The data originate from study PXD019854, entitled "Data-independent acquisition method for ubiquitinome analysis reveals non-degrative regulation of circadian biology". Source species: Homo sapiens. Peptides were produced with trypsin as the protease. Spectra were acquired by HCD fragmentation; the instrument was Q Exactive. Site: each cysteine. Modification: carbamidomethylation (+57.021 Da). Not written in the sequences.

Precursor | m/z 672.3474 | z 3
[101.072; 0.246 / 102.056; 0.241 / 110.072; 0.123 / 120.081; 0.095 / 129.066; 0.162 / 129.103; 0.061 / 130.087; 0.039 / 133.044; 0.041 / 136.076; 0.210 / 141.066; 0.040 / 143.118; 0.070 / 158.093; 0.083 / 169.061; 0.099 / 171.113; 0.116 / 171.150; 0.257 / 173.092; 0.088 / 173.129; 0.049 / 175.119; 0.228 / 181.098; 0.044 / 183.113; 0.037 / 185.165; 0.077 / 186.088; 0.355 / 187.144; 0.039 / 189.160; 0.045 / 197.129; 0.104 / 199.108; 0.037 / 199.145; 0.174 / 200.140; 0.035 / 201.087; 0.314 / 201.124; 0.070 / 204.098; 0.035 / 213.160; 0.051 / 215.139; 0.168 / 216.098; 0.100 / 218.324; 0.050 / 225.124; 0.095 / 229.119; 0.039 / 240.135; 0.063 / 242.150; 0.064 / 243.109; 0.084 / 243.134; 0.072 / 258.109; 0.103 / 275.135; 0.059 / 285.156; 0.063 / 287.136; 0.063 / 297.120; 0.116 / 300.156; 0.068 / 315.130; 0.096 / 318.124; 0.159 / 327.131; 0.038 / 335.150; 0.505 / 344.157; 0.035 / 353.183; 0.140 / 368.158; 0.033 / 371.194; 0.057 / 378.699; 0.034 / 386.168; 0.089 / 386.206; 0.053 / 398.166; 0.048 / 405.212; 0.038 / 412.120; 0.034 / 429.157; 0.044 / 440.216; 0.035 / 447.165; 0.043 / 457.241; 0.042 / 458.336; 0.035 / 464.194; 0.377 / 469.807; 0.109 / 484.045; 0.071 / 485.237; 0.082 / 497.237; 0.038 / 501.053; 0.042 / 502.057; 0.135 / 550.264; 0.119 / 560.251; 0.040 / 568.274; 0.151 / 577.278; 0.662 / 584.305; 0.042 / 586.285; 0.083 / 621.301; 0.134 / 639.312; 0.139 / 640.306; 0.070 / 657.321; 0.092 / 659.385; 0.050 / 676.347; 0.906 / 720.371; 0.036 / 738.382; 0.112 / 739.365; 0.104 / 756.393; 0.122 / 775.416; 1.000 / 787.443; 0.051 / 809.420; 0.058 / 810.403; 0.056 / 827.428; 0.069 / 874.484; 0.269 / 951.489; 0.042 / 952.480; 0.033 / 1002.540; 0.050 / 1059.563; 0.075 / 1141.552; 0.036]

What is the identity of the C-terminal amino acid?
Arginine [R].

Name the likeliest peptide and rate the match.
ELQNTAVAEGQVVVLECR (confidence 99%)

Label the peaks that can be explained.
imm(Q): 101.072
a1: 102.056
imm(C(cam)): 133.044
internal AV-CO: 143.118
y1-NH3: 158.093
internal AV: 171.113
internal VV-CO: 171.150
internal TA: 173.092
y1: 175.119
internal VL-CO: 185.165
internal GQ: 186.088
internal VV: 199.145
internal AE: 201.087
internal VL: 213.160
a2: 215.139
internal NT: 216.098
b2-H2O: 225.124
internal LQ: 242.150
internal QN: 243.109
b2: 243.134
internal AEG: 258.109
internal GQV: 285.156
internal NTA: 287.136
internal EGQ-H2O: 297.120
internal VAE: 300.156
internal EGQ: 315.130
y2-NH3: 318.124
y2: 335.150
internal QNT: 344.157
b3-H2O: 353.183
b3: 371.194
internal AEGQ: 386.168
internal NTAV: 386.206
y3-NH3: 447.165
a4: 457.241
y3: 464.194
b4: 485.237
y4-NH3: 560.251
b5-H2O: 568.274
y4: 577.278
b5: 586.285
b6-H2O: 639.312
b6: 657.321
y5: 676.347
b7-H2O: 738.382
b7-NH3: 739.365
b7: 756.393
y6: 775.416
b8-H2O: 809.420
b8-NH3: 810.403
b8: 827.428
y7: 874.484
y8: 1002.540
y9: 1059.563
b11: 1141.552

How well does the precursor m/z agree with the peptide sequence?
Taking 672.3457 as the calculated m/z, the error equals +2.5 ppm.

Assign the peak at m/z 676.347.
The annotation at m/z 676.347 is y5, which stands for the last 5 residues (VLECR), charge 1+.